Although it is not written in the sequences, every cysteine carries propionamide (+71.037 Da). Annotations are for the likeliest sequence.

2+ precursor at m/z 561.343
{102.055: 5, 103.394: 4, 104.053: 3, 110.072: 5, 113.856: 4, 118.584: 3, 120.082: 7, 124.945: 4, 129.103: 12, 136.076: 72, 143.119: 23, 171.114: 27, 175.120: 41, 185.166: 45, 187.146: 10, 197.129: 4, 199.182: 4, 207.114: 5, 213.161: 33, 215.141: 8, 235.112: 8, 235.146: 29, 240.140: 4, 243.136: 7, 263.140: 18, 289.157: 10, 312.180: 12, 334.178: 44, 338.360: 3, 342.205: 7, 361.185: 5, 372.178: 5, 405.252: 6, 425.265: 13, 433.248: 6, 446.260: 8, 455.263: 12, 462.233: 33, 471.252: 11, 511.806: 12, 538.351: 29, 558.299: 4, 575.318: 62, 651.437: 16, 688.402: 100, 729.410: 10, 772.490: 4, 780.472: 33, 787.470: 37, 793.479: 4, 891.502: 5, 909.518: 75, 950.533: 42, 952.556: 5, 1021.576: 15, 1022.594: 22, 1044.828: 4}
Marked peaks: y1 +R 175.120, y2 +H 312.180, y3 +L 425.265, y4 +L 538.351, y5 +I 651.437, y6 +E 780.472, y7 +E 909.518, y7++ 455.263, y8 +L 1022.594, y8++ 511.806, b2 +VL 213.161, b3 +E 342.205, b4 +E 471.252, y7-H2O 891.502, y7-H2O++ 446.260, a2 185.166, int LEE 372.178, imm E 102.055, imm H 110.072
Match: VLEEILLHR, 99%
Modifications: none; Calculated mass: 1120.6604 Da; Intensity explained: 38%; Source protein: ATP-dependent DNA helicase (SAMN02745219_02421, A0A1M6IUB1); Location: 359-367
Another precursor seems to contribute: VAYVIITADR (2+, m/z 560.82): b2 171.114, b3 334.178, y3 361.185, b4 433.248, y4 462.233, y5 575.318, y6 688.402, y7 787.470, y8 950.533, y9 1021.576

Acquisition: Source species: Desulfofundulus sp. TPOSR. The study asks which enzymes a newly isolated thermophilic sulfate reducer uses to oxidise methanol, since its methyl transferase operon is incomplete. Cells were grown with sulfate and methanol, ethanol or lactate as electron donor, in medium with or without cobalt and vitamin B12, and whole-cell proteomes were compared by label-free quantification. Conditions of this sample: strain: TPOSR (DSM 110707); genome: GCF_011393055.1; material: cells; treatment: lactate (20 mM) as electron donor; time: mid-exponential phase. The protein sample was treated with trypsin for digestion. MS2 spectra: HCD, acquired on Orbitrap Exploris 480.